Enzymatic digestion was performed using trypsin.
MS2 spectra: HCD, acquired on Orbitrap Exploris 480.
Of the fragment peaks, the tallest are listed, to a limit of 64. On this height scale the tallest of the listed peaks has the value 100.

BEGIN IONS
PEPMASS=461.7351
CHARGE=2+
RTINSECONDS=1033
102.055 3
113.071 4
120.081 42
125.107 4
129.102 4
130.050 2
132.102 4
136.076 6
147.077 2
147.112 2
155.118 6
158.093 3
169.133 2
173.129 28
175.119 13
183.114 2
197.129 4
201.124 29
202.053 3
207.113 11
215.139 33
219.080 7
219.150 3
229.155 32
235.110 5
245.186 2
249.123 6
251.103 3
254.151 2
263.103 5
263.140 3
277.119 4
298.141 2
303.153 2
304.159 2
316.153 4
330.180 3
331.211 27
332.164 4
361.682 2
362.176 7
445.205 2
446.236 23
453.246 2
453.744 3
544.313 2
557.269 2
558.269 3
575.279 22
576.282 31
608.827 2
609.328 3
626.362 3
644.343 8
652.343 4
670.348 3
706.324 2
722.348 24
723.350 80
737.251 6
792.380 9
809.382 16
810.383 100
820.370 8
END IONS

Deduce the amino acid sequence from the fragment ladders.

Neutral mass 921.456 Da (precursor m/z 461.7351, 2+).

From the C-terminus, the y series, with water plus one proton (19.018) as its origin:
y1 175.119: +156.101 = R
y(n) 331.211: +156.092 = a mass that would fit R, or G + V
y(n) 446.236: +115.025 = D
y(n) 575.279: +129.043 = E
y(n) 722.348: +147.069 = F
y(n) 809.382: +87.034 = S
Spacing between the final y ion and MH+: 113.08 = L/I

Combined: LSFED<156.092>R. These steps give only the mass of each gap. L is written for L/I.

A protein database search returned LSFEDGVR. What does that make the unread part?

The gap of 156.092 is GV, calculated 156.090.
Its calculated mass is 921.456 Da, and the precursor gives 921.456.

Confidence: confident
What each peak is:
E immonium	102.055
F immonium	120.081
y1-NH3	158.093
a2	173.129
y1	175.119
b2-H2O	183.114
b2	201.124
b3-H2O	330.180
y3	331.211
y4	446.236
y5-H2O	557.269
y5	575.279
y6	722.348
y7	809.382